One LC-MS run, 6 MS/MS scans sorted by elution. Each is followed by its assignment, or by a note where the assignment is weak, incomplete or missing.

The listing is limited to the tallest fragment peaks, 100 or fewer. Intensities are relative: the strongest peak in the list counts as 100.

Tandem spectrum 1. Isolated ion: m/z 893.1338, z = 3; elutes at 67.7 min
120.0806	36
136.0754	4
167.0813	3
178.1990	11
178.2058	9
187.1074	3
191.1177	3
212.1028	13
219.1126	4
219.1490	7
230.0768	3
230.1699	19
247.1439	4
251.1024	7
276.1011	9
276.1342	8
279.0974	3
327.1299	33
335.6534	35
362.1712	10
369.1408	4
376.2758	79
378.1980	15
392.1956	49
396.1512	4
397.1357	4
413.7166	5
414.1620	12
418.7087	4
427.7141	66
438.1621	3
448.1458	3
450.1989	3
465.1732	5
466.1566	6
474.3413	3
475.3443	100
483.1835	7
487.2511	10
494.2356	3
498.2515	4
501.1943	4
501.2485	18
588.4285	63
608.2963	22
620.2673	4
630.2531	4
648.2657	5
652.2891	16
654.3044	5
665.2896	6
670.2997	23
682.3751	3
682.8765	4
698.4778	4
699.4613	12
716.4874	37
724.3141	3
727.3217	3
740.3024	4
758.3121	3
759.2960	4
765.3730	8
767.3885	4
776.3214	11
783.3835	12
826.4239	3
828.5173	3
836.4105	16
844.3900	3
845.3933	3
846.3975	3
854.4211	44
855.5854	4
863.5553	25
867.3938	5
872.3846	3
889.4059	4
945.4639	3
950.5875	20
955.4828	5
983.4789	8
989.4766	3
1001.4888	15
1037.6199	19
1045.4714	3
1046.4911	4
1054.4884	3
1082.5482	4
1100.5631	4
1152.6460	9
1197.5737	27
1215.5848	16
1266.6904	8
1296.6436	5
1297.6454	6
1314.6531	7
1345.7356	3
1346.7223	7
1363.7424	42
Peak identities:
* 376.2758 = y1
* 475.3443 = y2
* 588.4285 = y3
* 716.4874 = y4
* 863.5553 = y5
* 950.5875 = y6
* 1037.6199 = y7
* 1152.6460 = y8
* 1266.6904 = y9
* 1363.7424 = y10
* 682.3751 = y10^2
* 498.2515 = b2
* 670.2997 = b4
* 335.6534 = b4^2
* 783.3835 = b5
* 392.1956 = b5^2
* 854.4211 = b6
* 427.7141 = b6^2
* 1001.4888 = b7
* 501.2485 = b7^2
* 1100.5631 = b8
* 1215.5848 = b9
* 608.2963 = b9^2
* 1314.6531 = b10
* 698.4778 = y4-H2O
* 699.4613 = y4-NH3
* 1345.7356 = y10-H2O
* 1346.7223 = y10-NH3
* 652.2891 = b4-H2O
* 765.3730 = b5-H2O
* 836.4105 = b6-H2O
* 418.7087 = b6-H2O^2
* 983.4789 = b7-H2O
* 1082.5482 = b8-H2O
* 1197.5737 = b9-H2O
* 1296.6436 = b10-H2O
* 826.4239 = a6
* 191.1177 = internal AF-CO
* 212.1028 = internal PN
* 219.1126 = internal AF
* 219.1490 = internal FV-CO
* 230.0768 = internal ND
* 247.1439 = internal FV
* 276.1342 = internal FQ
* 327.1299 = internal PND
* 362.1712 = internal FVD
* 414.1620 = internal PNDS
* 450.1989 = internal SSFQ
* 501.1943 = internal PNDSS
* 648.2657 = internal PNDSSF
* 120.0806 = Imm-F
* 230.1699 = whole tag
* 682.8765 = y10^2 isotope
* 1297.6454 = b10-H2O isotope
Call: [TMT6plex]-DH[Oxidation]GDLAFVDVPNDSSFQIVK[TMT6plex] (prob. 60%) / [TMT6plex]-H[Oxidation]DGDLAFVDVPNDSSFQIVK[TMT6plex] (prob. 15%) / other (prob. 25%)

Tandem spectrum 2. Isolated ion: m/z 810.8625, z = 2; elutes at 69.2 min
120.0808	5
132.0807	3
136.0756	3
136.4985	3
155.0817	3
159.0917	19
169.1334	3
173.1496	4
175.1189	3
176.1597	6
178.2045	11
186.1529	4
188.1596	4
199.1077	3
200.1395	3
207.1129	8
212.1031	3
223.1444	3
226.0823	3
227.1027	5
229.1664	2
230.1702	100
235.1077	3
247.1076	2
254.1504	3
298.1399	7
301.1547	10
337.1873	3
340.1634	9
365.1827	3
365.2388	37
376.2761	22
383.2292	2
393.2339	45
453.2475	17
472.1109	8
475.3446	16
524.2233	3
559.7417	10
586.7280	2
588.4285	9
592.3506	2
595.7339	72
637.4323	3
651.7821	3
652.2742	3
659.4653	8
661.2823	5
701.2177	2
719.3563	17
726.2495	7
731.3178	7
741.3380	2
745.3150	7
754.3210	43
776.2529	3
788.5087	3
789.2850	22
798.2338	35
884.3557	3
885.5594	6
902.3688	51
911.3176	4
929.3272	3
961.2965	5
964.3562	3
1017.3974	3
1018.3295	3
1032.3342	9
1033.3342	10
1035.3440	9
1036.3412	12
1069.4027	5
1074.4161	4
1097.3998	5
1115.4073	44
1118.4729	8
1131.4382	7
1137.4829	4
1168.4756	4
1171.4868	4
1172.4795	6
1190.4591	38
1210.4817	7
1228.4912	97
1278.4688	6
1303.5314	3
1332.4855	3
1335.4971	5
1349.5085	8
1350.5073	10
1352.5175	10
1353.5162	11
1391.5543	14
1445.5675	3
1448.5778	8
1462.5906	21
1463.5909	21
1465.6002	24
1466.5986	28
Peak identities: no ion series assigned
Call: no reliable match

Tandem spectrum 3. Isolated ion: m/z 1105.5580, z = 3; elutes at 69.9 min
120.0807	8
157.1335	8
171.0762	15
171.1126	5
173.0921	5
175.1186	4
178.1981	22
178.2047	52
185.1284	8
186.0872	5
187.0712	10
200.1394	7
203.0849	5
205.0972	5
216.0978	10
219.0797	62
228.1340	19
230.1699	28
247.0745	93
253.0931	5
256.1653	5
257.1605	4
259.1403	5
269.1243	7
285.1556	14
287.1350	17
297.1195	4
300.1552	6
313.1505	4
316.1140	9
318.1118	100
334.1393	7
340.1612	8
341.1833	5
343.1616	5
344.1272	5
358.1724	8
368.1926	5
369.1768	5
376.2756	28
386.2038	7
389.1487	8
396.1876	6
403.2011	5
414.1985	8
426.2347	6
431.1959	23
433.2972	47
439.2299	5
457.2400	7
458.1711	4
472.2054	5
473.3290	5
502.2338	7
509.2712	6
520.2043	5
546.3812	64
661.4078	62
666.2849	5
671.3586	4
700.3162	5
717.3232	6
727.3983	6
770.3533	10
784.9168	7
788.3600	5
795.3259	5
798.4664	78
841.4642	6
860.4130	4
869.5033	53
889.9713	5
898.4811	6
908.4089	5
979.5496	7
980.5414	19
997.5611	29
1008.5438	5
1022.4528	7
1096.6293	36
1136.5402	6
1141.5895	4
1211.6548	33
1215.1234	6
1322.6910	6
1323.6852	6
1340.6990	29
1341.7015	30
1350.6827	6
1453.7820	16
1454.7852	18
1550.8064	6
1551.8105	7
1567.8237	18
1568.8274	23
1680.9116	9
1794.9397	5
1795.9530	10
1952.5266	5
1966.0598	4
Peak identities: no ion series assigned
Call: no reliable match

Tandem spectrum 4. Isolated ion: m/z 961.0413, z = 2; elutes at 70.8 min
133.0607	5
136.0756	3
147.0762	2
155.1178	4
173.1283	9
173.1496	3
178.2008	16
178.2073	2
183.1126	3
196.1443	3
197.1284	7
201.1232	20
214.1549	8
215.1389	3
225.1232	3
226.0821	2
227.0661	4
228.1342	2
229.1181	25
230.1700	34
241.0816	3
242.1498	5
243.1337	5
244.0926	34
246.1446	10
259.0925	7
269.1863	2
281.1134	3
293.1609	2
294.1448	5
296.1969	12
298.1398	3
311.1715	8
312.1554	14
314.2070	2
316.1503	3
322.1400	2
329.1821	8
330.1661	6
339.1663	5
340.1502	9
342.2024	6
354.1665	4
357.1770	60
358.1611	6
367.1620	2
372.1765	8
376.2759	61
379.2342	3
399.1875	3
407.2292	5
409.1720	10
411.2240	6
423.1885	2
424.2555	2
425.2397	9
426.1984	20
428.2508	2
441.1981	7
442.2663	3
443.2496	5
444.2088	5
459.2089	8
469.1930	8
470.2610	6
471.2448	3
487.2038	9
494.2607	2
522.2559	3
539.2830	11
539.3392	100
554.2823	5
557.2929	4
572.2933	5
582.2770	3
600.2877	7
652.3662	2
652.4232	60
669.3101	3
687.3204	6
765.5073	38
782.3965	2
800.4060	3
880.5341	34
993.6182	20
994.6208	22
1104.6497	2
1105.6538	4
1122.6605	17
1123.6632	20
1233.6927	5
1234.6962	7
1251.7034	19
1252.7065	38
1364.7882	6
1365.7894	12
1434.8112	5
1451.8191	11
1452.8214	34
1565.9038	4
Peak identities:
* 376.2759 = y1
* 539.3392 = y2
* 652.4232 = y3
* 765.5073 = y4
* 880.5341 = y5
* 993.6182 = y6
* 1122.6605 = y7
* 1251.7034 = y8
* 1364.7882 = y9
* 1451.8191 = y10
* 229.1181 = b2
* 357.1770 = b3
* 470.2610 = b4
* 557.2929 = b5
* 1104.6497 = y7-H2O
* 1233.6927 = y8-H2O
* 339.1663 = b3-H2O
* 340.1502 = b3-NH3
* 539.2830 = b5-H2O
* 652.3662 = b6-H2O
* 782.3965 = b7-NH3
* 201.1232 = a2
* 329.1821 = a3
* 442.2663 = a4
* 214.1549 = internal QI-CO
* 215.1389 = internal IE-CO
* 225.1232 = internal IE-H2O
* 241.0816 = internal EE-H2O
* 242.1498 = internal QI
* 243.1337 = internal IE
* 244.0926 = internal DQ
* 259.0925 = internal EE
* 296.1969 = internal ISI-H2O
* 312.1554 = internal SIE-H2O
* 314.2070 = internal ISI
* 330.1661 = internal SIE
* 342.2024 = internal LDI
* 354.1665 = internal IEE-H2O
* 358.1611 = internal ELD
* 372.1765 = internal IEE
* 443.2496 = internal ISIE
* 444.2088 = internal DQIS
* 459.2089 = internal SIEE
* 471.2448 = internal ELDI
* 487.2038 = internal EELD
* 136.0756 = Imm-Y
* 230.1700 = whole tag
* 994.6208 = y6 isotope
* 1123.6632 = y7 isotope
* 1234.6962 = y8-H2O isotope
Call: IDQISIEELDIIYK[TMT6plex] (prob. 99%)

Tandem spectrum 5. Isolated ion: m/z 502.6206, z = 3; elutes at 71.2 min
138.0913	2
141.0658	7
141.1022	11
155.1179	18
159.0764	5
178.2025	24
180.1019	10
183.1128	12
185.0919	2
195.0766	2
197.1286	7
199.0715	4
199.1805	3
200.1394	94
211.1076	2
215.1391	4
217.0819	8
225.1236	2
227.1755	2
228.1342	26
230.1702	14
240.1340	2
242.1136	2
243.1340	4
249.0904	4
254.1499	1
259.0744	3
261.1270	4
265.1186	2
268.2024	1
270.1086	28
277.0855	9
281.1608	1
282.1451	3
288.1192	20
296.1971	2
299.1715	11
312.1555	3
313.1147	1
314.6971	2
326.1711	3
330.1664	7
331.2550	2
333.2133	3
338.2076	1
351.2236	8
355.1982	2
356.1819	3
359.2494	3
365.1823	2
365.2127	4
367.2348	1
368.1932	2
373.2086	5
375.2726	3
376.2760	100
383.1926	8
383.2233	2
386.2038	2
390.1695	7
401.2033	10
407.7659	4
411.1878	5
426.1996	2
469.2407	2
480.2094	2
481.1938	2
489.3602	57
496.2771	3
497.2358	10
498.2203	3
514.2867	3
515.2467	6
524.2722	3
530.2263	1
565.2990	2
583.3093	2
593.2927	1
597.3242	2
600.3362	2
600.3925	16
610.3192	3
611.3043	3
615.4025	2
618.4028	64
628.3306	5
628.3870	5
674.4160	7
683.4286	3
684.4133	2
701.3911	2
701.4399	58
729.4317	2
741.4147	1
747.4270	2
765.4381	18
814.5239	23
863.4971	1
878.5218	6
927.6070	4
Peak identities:
* 376.2760 = y1
* 489.3602 = y2
* 618.4028 = y3
* 765.4381 = y4
* 383.2233 = y4^2
* 878.5218 = y5
* 228.1342 = b2
* 299.1715 = b3
* 386.2038 = b4
* 515.2467 = b5
* 628.3306 = b6
* 741.4147 = b7
* 359.2494 = y1-NH3
* 600.3925 = y3-H2O
* 701.4399 = y4-CH4SO
* 747.4270 = y4-H2O
* 351.2236 = y4-CH4SO^2
* 814.5239 = y5-CH4SO
* 927.6070 = y6-CH4SO
* 211.1076 = b2-NH3
* 281.1608 = b3-H2O
* 282.1451 = b3-NH3
* 368.1932 = b4-H2O
* 497.2358 = b5-H2O
* 498.2203 = b5-NH3
* 610.3192 = b6-H2O
* 611.3043 = b6-NH3
* 200.1394 = a2
* 600.3362 = a6
* 141.0658 = internal AS-H2O
* 159.0764 = internal AS
* 199.0715 = internal SE-H2O
* 199.1805 = internal II-CO
* 215.1391 = internal EI-CO
* 217.0819 = internal SE
* 225.1236 = internal EI-H2O
* 227.1755 = internal II
* 243.1340 = internal EI
* 249.0904 = internal M[Oxidation]E-CO
* 259.0744 = internal M[Oxidation]E-H2O
* 261.1270 = internal IM[Oxidation]
* 270.1086 = internal ASE-H2O
* 277.0855 = internal M[Oxidation]E
* 288.1192 = internal ASE
* 312.1555 = internal SEI-H2O
* 330.1664 = internal SEI
* 390.1695 = internal IM[Oxidation]E
* 401.2033 = internal IASE
* 230.1702 = whole tag
Call: NIASEIIM[Oxidation]EIK[TMT6plex] (prob. 99%)

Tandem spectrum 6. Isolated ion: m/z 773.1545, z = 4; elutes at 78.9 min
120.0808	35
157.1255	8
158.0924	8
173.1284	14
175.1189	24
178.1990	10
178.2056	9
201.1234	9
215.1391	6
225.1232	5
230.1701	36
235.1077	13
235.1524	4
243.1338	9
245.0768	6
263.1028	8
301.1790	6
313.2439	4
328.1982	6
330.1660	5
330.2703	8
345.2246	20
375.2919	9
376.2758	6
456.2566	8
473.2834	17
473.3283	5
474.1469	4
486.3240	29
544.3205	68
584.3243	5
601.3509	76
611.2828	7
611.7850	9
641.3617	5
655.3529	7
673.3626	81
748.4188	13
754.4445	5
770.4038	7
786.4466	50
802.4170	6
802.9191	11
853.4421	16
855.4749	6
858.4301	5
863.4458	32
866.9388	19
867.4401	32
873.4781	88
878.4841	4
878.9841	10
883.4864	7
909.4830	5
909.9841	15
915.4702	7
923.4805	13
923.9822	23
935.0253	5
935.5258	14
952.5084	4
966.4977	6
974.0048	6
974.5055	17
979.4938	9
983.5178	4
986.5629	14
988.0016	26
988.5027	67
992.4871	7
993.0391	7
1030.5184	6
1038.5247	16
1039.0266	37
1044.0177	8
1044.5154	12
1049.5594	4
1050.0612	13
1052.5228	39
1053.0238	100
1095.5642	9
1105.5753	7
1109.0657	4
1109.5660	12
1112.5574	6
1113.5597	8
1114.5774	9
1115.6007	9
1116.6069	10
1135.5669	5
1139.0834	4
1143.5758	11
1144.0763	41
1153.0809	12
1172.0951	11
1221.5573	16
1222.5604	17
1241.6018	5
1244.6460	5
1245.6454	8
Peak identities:
* 175.1189 = y1
* 345.2246 = y3
* 473.2834 = y4
* 544.3205 = y5
* 673.3626 = y6
* 786.4466 = y7
* 873.4781 = y8
* 986.5629 = y9
* 1115.6007 = y10
* 1244.6460 = y11
* 878.4841 = y15^2
* 935.0253 = y16^2
* 1049.5594 = y18^2
* 486.3240 = b2
* 601.3509 = b3
* 301.1790 = b3^2
* 748.4188 = b4
* 863.4458 = b5
* 992.4871 = b6
* 1221.5573 = b8
* 611.2828 = b8^2
* 802.4170 = b11^2
* 866.9388 = b12^2
* 923.4805 = b13^2
* 988.0016 = b14^2
* 1052.5228 = b15^2
* 1109.0657 = b16^2
* 158.0924 = y1-NH3
* 328.1982 = y3-NH3
* 456.2566 = y4-NH3
* 655.3529 = y6-H2O
* 855.4749 = y8-H2O
* 1105.5753 = y19-NH3^2
* 235.1524 = b2-NH3^2
* 584.3243 = b3-NH3
* 858.4301 = b12-NH3^2
* 979.4938 = b14-NH3^2
* 1044.0177 = b15-NH3^2
* 1143.5758 = b17-H2O^2
* 1144.0763 = b17-NH3^2
* 330.2703 = a1
* 173.1284 = internal LS-CO
* 201.1234 = internal LS
* 215.1391 = internal EL-CO
* 225.1232 = internal EL-H2O
* 235.1077 = internal DF-CO
* 243.1338 = internal EL
* 245.0768 = internal DE
* 263.1028 = internal DF
* 330.1660 = internal ELS
* 474.1469 = internal DEND
* 120.0808 = Imm-F
* 230.1701 = whole tag
* 611.7850 = b8^2 isotope
* 867.4401 = b12^2 isotope
* 923.9822 = b13^2 isotope
* 1044.5154 = b15-NH3^2 isotope
* 1116.6069 = y10 isotope
* 1222.5604 = b8 isotope
* 1245.6454 = y11 isotope
Call: K[TMT6plex]QDFDENDILRELEELSLEAQGIR (prob. 98%)

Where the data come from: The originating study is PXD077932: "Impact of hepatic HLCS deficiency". The sample comes from Mus musculus. The sample: run type: fraction series; material: liver; genotype: Hlcs floxed; time: 24 h fasted; tmt mix: eGFP-injected control and iCre-injected Hlcs liver knockout; fraction: 16. Digestion enzyme: trypsin. How were the spectra acquired? On Orbitrap Fusion Lumos, using HCD.